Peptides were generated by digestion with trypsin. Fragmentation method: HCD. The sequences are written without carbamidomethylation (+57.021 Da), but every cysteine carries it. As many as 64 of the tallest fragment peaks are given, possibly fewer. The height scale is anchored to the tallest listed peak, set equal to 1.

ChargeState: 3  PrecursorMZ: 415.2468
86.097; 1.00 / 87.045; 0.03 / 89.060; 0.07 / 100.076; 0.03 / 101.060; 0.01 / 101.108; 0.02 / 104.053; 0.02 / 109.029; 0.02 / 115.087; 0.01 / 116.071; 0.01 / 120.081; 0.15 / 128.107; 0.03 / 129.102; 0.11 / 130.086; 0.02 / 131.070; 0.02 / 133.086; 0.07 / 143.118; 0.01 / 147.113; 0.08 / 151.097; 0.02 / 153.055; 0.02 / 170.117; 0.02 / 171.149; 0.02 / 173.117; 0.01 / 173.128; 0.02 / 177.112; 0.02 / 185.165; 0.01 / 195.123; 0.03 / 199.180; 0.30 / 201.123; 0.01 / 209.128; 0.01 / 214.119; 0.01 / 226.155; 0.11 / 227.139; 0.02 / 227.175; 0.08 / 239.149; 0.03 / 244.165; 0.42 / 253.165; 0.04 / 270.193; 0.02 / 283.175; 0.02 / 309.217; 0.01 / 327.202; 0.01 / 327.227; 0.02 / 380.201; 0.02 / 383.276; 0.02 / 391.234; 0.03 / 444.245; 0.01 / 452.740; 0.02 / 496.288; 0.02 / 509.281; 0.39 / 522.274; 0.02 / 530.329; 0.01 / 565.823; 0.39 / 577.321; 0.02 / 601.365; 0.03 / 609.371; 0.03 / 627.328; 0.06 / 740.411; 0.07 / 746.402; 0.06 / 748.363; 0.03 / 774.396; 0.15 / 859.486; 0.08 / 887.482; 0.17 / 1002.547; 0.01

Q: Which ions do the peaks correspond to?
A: 147.11 is y1 | 244.17 is y2 | 391.23 is y3 | 522.27 is y4 | 748.36 is y6 | 452.74 is y7(2+) | 509.28 is y8(2+) | 565.82 is y9(2+) | 227.18 is b2 | 129.10 is y1-H2O | 130.09 is y1-NH3 | 226.16 is y2-H2O | 227.14 is y2-NH3 | 199.18 is a2 | 270.19 is internal IR | 383.28 is internal LIR | 496.29 is internal IRPE | 86.10 is imm. L/I | 101.11 is imm. K | 104.05 is imm. M | 120.08 is imm. F

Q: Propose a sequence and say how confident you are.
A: ILIRPEMFPK [0.99]

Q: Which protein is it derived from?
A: Dedicator of cytokinesis protein 4 (DOCK4, Q8N1I0), residues 957 to 966.

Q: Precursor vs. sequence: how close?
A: The error is +2.2 ppm relative to the theoretical m/z of 415.2459.

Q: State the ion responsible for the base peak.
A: m/z 86.097 is labelled imm. L/I, which refers to the immonium ion of leucine or isoleucine.

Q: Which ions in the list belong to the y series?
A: y1, y2, y3, y4, y6, y7, y8 and y9.